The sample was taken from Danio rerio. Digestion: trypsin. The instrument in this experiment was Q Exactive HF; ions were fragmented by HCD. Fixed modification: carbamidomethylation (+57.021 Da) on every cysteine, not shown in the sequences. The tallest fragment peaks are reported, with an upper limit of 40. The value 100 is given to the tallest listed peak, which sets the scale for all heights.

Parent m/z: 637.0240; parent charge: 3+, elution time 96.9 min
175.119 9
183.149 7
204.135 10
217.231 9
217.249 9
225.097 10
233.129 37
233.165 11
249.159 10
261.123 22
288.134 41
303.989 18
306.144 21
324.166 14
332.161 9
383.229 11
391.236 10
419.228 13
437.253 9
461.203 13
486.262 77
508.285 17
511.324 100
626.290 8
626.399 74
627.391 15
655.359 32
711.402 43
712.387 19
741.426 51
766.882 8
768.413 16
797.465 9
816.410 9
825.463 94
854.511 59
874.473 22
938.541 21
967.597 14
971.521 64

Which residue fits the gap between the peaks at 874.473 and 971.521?
The gap amounts to 97.048; the matching residue is proline (P) at residue mass 97.053.

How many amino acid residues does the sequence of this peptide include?
Peptide length = 18 residues.

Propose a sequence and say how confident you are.
SHVIAFLGIPYAEPPIGK
Estimated probability: 99%
Runners-up: none

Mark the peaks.
204.135 y2, 511.324 y5, 711.402 y7, 874.473 y8, 971.521 y9, 486.262 y9++, 225.097 b2, 324.166 b3, 437.253 b4, 508.285 b5, 655.359 b6, 825.463 b8, 938.541 b9, 797.465 a8, 233.129 internal-PY-CO, 261.123 internal-PY, 332.161 internal-PYA, 461.203 internal-PYAE
Apparently also in the isolation window: AFSLLEPLGGIR [z=2] - 175.119 y1, 306.144 b3, 419.228 b4, 741.426 y7, 854.511 y8, 967.597 y9